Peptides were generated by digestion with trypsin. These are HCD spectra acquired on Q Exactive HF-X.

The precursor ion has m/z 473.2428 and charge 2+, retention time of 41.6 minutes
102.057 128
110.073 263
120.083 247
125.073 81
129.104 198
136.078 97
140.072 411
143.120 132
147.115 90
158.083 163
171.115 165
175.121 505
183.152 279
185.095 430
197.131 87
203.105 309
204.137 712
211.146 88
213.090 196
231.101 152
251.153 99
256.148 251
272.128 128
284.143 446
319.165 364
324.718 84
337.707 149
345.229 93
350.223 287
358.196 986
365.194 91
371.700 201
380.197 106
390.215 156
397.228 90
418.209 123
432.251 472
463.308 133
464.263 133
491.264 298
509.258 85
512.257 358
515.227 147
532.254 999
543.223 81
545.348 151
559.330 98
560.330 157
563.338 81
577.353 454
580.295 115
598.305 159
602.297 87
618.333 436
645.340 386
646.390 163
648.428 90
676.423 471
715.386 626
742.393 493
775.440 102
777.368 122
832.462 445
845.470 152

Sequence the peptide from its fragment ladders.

The precursor ion (m/z 473.2428, charge 2+) has a neutral mass of 944.471 Da.

y ladder (C-terminus first), start = water + proton (19.018):
y1 147.115: +128.097 = K
y2 204.137: +57.022 = G
y3 319.165: +115.028 = maybe D
y4 432.251: +113.086 = L/I
y5 618.333: +186.082 = W
y6 715.386: +97.053 = P
The whole peptide (MH+) lies 230.09 above the last y ion, matching tentatively E + T, or M + V, order unknown

Together the steps give <230.09>PWL<115.028>GK, with each open stretch written as its mass. I and L are not distinguished.

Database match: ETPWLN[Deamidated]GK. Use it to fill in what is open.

Gap 230.09 -> ET (230.090)
Gap 115.028 -> N[Deamidated] (115.027)
Its calculated mass is 944.460 Da, and the precursor gives 944.471.

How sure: very strong
Annotation: 147.12: y1, 204.14: y2, 319.17: y3, 432.25: y4, 618.33: y5, 715.39: y6, 358.20: y6^2, 231.10: b2, 129.10: y1-18, 213.09: b2-18, 102.06: a1, 203.11: a2, 397.23: PWL internal, 512.26: PWLN[Deamidated] internal